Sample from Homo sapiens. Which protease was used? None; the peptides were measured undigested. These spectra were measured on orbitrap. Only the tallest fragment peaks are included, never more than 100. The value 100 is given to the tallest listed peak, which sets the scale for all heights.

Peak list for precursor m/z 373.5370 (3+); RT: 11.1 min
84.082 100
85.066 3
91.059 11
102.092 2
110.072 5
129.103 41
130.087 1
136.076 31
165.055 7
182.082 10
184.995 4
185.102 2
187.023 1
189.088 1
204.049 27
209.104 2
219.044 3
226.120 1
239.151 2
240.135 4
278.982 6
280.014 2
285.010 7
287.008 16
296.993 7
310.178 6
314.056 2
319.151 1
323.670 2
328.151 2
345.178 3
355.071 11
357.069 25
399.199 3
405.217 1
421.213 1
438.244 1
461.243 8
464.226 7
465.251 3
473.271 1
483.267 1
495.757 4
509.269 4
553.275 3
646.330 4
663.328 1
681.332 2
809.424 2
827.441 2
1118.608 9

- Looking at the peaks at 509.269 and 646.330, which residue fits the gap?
  Gap 137.061: histidine (H), residue mass 137.059.

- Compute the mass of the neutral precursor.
  Using (m/z − 1.00728) × 3, the mass is 1117.589 Da.

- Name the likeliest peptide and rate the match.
  KTDKHAQKY
Est. probability: 99%
Alternative assignments: none in contention

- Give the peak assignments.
    182.082 y1
  310.178 y2
  509.269 y4
  646.330 y5
  323.670 y5(2+)
  495.757 y8(2+)
  345.178 b3
  473.271 b4
  809.424 b7
  405.217 b7(2+)
  421.213 y3-NH3
  328.151 b3-NH3
  84.082 K-NH3 immonium
  110.072 H immonium
  136.076 Y immonium